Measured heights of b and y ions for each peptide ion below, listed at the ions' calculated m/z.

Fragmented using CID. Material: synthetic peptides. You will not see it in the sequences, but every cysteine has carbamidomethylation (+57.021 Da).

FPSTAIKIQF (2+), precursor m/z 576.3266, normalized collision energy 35
166.086 3 y(1)
245.128 19 b(2)
294.145 6 y(2)
332.160 7 b(3)
360.226 1 y(6) 2+
373.216 2 b(7) 2+
407.229 6 y(3)
433.208 5 b(4)
454.266 2 y(8) 2+
493.787 30 b(9) 2+
502.792 100 y(9) 2+
504.245 16 b(5)
535.324 26 y(4)
617.329 24 b(6)
648.408 47 y(5)
719.445 37 y(6)
745.424 8 b(7)
820.493 25 y(7)
858.508 15 b(8)
907.525 55 y(8)
986.567 17 b(9)
1004.578 5 y(9)

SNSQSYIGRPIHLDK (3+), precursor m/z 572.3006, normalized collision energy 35
202.082 7 b(2)
256.645 1 y(4) 2+
262.140 1 y(2)
289.114 3 b(3)
313.187 1 y(5) 2+
361.713 1 y(6) 2+
375.224 1 y(3)
417.173 1 b(4)
439.764 1 y(7) 2+
468.275 8 y(8) 2+
497.241 2 b(9) 2+
504.205 1 b(5)
512.283 1 y(4)
524.817 8 y(9) 2+
545.767 1 b(10) 2+
602.309 1 b(11) 2+
606.348 13 y(10) 2+
625.367 1 y(5)
649.864 44 y(11) 2+
667.268 1 b(6)
670.839 1 b(12) 2+
713.894 34 y(12) 2+
722.420 5 y(6)
727.381 1 b(13) 2+
757.410 100 y(13) 2+
780.352 1 b(7)
784.894 4 b(14) 2+
814.431 2 y(14) 2+
837.374 1 b(8)
878.521 1 y(7)
935.542 1 y(8)
993.475 1 b(9)
1048.626 1 y(9)
1211.690 1 y(10)
1298.722 1 y(11)

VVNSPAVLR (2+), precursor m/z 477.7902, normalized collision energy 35
175.119 2 y(1)
199.144 31 b(2)
278.184 2 y(5) 2+
288.203 6 y(2)
313.187 10 b(3)
378.722 7 y(7) 2+
387.271 2 y(3)
400.219 15 b(4)
428.256 3 y(8) 2+
458.309 4 y(4)
497.272 1 b(5)
555.361 44 y(5)
568.309 1 b(6)
642.393 22 y(6)
667.377 2 b(7)
756.436 100 y(7)
780.461 2 b(8)
855.505 2 y(8)

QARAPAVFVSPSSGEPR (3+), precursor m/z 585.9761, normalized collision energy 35
175.119 2 y(1)
178.606 1 b(3) 2+
200.103 1 b(2)
201.111 5 y(3) 2+
214.124 2 b(4) 2+
272.172 24 y(2)
273.138 5 y(5) 2+
298.169 4 b(6) 2+
347.703 5 b(7) 2+
356.204 4 b(3)
365.180 47 y(7) 2+
401.214 6 y(3)
408.696 35 y(8) 2+
421.238 43 b(8) 2+
427.241 6 b(4)
458.230 34 y(9) 2+
458.236 34 y(4)
470.772 96 b(9) 2+
514.288 100 b(10) 2+
524.294 25 b(5)
531.764 24 y(10) 2+
545.268 18 y(5)
562.814 23 b(11) 2+
581.299 1 y(11) 2+
595.331 19 b(6)
606.330 10 b(12) 2+
616.817 5 y(12) 2+
632.300 10 y(6)
649.846 43 b(13) 2+
665.344 12 y(13) 2+
678.357 15 b(14) 2+
694.399 20 b(7)
700.862 6 y(14) 2+
729.353 100 y(7)
742.878 42 b(15) 2+
778.913 20 y(15) 2+
791.405 9 b(16) 2+
814.431 12 y(16) 2+
816.385 57 y(8)
841.468 26 b(8)
915.453 11 y(9)
940.536 17 b(9)
1027.568 15 b(10)
1062.521 1 y(10)

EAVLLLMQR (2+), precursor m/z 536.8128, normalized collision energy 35
175.119 18 y(1)
201.087 12 b(2)
274.155 2 y(4) 2+
300.155 12 b(3)
303.178 22 y(2)
387.239 8 y(6) 2+
413.239 12 b(4)
434.218 83 y(3)
436.773 21 y(7) 2+
472.292 18 y(8) 2+
526.324 24 b(5)
547.302 100 y(4)
639.408 23 b(6)
660.386 52 y(5)
770.448 19 b(7)
773.470 35 y(6)
872.539 11 y(7)
898.507 12 b(8)
943.576 1 y(8)

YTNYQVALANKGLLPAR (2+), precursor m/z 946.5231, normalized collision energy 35
265.118 1 b(2)
343.209 28 y(3)
379.161 7 b(3)
456.293 18 y(4)
542.225 8 b(4)
562.351 2 y(11) 2+
569.377 5 y(5)
611.885 2 y(12) 2+
626.398 45 y(6)
633.828 1 b(11) 2+
662.338 1 b(12) 2+
670.283 5 b(5)
675.914 7 y(13) 2+
754.493 21 y(7)
757.446 20 y(14) 2+
769.352 7 b(6)
775.422 1 b(14) 2+
814.468 29 y(15) 2+
840.389 5 b(7)
859.467 1 b(16) 2+
868.536 40 y(8)
939.573 60 y(9)
953.473 3 b(8)
1024.510 6 b(9)
1052.657 44 y(10)
1123.695 100 y(11)
1138.553 3 b(10)
1222.763 50 y(12)
1266.648 2 b(11)
1323.669 3 b(12)
1350.822 23 y(13)
1436.753 10 b(13)
1513.885 2 y(14)
1549.837 17 b(14)
1627.928 1 y(15)
1646.890 1 b(15)
1717.927 1 b(16)
1728.976 1 y(16)

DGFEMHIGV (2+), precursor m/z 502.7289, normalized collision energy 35
173.056 3 b(2)
175.108 7 y(2)
278.649 1 y(5) 2+
288.192 10 y(3)
320.124 30 b(3)
343.171 1 y(6) 2+
359.137 1 b(6) 2+
415.679 1 b(7) 2+
416.705 59 y(7) 2+
425.251 36 y(4)
444.189 8 b(8) 2+
445.215 6 y(8) 2+
449.167 25 b(4)
556.291 69 y(5)
580.207 10 b(5)
685.334 100 y(6)
717.266 13 b(6)
830.350 15 b(7)
832.402 11 y(7)
887.372 10 b(8)
889.424 1 y(8)

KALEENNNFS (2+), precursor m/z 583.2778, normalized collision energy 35
200.139 1 b(2)
253.118 5 y(2)
286.158 1 b(5) 2+
313.223 3 b(3)
343.179 1 b(6) 2+
367.161 1 y(3)
400.201 1 b(7) 2+
442.266 8 b(4)
457.222 13 b(8) 2+
481.204 5 y(4)
530.757 100 b(9) 2+
571.309 22 b(5)
595.247 2 y(5)
685.352 5 b(6)
724.290 6 y(6)
799.394 4 b(7)
853.332 4 y(7)
913.437 21 b(8)
966.416 1 y(8)
1037.453 1 y(9)
1060.506 2 b(9)

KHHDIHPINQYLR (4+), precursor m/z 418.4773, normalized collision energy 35
144.605 1 y(2) 2+
173.421 1 b(4) 3+
175.119 14 y(1)
202.114 2 b(3) 2+
211.115 1 b(5) 3+
226.137 5 y(3) 2+
259.627 4 b(4) 2+
266.161 7 b(2)
288.203 100 y(2)
289.152 15 b(7) 3+
290.166 11 y(4) 2+
316.169 1 b(5) 2+
326.847 21 b(8) 3+
347.188 13 y(5) 2+
347.526 13 y(8) 3+
364.861 34 b(9) 3+
384.699 30 b(6) 2+
385.221 14 y(9) 3+
403.220 12 b(3)
407.548 29 b(10) 3+
423.563 1 y(10) 3+
433.225 6 b(7) 2+
451.266 77 y(3)
452.256 55 y(7) 2+
489.767 26 b(8) 2+
499.597 3 b(12) 3+
514.936 42 y(12) 3+
518.247 7 b(4)
520.785 3 y(8) 2+
546.789 45 b(9) 2+
577.327 5 y(9) 2+
579.325 12 y(4)
610.818 69 b(10) 2+
631.331 2 b(5)
634.841 4 y(10) 2+
692.349 2 b(11) 2+
693.368 28 y(5)
703.370 1 y(11) 2+
748.891 1 b(12) 2+
768.390 1 b(6)
806.452 1 y(6)
865.443 1 b(7)
903.505 1 y(7)
978.527 1 b(8)
1092.570 1 b(9)

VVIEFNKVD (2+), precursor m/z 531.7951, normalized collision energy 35
199.144 42 b(2)
233.113 9 y(2)
312.228 13 b(3)
361.208 5 y(3)
376.185 1 y(6) 2+
415.742 51 b(7) 2+
432.727 59 y(7) 2+
441.271 22 b(4)
465.276 96 b(8) 2+
475.251 15 y(4)
482.261 1 y(8) 2+
588.339 9 b(5)
622.320 39 y(5)
702.382 5 b(6)
751.362 41 y(6)
830.477 78 b(7)
864.446 100 y(7)
929.545 68 b(8)
963.515 1 y(8)

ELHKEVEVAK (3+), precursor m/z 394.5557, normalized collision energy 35
147.113 10 y(1)
159.113 1 y(3) 2+
218.150 4 y(2)
243.134 8 b(2)
254.648 1 b(4) 2+
273.168 2 y(5) 2+
317.218 15 y(3)
319.169 2 b(5) 2+
368.703 7 b(6) 2+
380.193 8 b(3)
401.737 33 y(7) 2+
433.224 8 b(7) 2+
446.261 20 y(4)
470.267 100 y(8) 2+
482.759 10 b(8) 2+
508.288 6 b(4)
518.277 44 b(9) 2+
545.329 7 y(5)
674.372 3 y(6)

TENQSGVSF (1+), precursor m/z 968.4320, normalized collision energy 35
345.140 3 b(3)
352.187 1 y(3)
409.208 1 y(4)
473.199 13 b(4)
496.240 3 y(5)
560.231 13 b(5)
617.253 7 b(6)
624.299 6 y(6)
716.321 100 b(7)
738.342 27 y(7)
803.353 42 b(8)
867.384 1 y(8)